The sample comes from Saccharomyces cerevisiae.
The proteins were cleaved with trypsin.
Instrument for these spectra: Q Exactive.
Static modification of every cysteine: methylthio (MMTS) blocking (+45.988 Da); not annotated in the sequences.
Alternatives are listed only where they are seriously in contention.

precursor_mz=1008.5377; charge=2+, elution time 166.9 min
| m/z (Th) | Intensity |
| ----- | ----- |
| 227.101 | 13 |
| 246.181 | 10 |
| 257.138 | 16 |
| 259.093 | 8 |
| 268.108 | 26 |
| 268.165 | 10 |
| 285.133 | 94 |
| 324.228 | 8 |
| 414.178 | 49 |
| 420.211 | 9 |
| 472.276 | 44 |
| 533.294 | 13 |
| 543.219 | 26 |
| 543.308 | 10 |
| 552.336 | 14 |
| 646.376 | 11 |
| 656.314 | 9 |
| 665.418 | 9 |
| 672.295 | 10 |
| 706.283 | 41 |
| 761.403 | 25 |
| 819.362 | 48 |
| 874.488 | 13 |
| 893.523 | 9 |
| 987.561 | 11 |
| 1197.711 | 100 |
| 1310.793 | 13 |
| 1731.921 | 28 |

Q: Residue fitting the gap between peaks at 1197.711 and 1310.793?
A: The interval measures 113.082 and matches leucine or isoleucine (L/I), residue mass 113.084.

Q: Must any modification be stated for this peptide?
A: No modification to report.

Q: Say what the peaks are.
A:
y4: 420.21
y5: 533.29
y6: 646.38
y7: 761.40
y8: 874.49
y9: 987.56
y11: 1197.71
y12: 1310.79
y15: 1731.92
b2: 285.13
b3: 414.18
b4: 543.22
b5: 706.28
b6: 819.36
a2: 257.14
internal EE: 259.09
internal LPL: 324.23
internal PLIID: 552.34
internal PLIIDI: 665.42

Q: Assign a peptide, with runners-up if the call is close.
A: FHEEYLPLIIDIIDSAK [99%]

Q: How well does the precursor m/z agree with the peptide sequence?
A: Computed m/z 1008.5380, giving -0.3 ppm error.

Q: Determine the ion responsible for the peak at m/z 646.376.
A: The m/z 646.376 peak is y6, meaning the last 6 residues (IIDSAK), charge 1+.